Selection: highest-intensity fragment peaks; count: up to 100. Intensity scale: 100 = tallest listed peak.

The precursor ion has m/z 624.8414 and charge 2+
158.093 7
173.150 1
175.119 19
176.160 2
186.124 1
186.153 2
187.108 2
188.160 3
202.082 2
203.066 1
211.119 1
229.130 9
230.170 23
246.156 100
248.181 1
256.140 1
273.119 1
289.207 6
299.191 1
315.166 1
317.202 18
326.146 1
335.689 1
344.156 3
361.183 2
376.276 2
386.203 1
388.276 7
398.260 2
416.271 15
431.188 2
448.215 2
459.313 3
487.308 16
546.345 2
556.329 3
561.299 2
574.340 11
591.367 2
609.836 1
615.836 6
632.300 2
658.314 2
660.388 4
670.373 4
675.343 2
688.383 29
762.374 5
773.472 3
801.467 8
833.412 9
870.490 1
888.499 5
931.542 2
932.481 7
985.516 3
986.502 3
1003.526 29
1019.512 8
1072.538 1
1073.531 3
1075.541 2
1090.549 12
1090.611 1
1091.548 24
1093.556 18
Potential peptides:
#1 [TMT6plex]-SVASNLSDAR | 0.99
Mods: a TMT 6/10/11-plex tag on the N-terminus
Mass error: +0.8 ppm
Share of listed intensity explained: 79%
Order taken from the database: none
Peak assignments: y1 175.119 | y2 246.156 | y3 361.183 | y4 448.215 | y5 561.299 | y6 675.343 | y7 762.374 | y8 833.412 | y9 932.481 | b1 317.202 | b2 416.271 | b3 487.308 | b4 574.340 | b5 688.383 | b6 801.467 | b7 888.499 | b8 1003.526 | y1-NH3 158.093 | y2-NH3 229.130 | y3-NH3 344.156 | y4-NH3 431.188 | y6-NH3 658.314 | b2-H2O 398.260 | b4-H2O 556.329 | b5-H2O 670.373 | b7-H2O 870.490 | b8-H2O 985.516 | b8-NH3 986.502 | a1 289.207 | a2 388.276 | a3 459.313 | a4 546.345 | a5 660.388 | a6 773.472 | prec-H2O++ 615.836 | int(SN) 202.082 | int(SD) 203.066 | int(ASN) 273.119 | int(SNL) 315.166 | int(ASNL) 386.203 | whole tag 230.170

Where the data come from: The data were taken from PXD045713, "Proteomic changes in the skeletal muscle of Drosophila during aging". The origin of the sample is Drosophila melanogaster. Proteins were proteolysed with trypsin. Tandem mass spectra were obtained on Orbitrap Fusion by means of HCD fragmentation.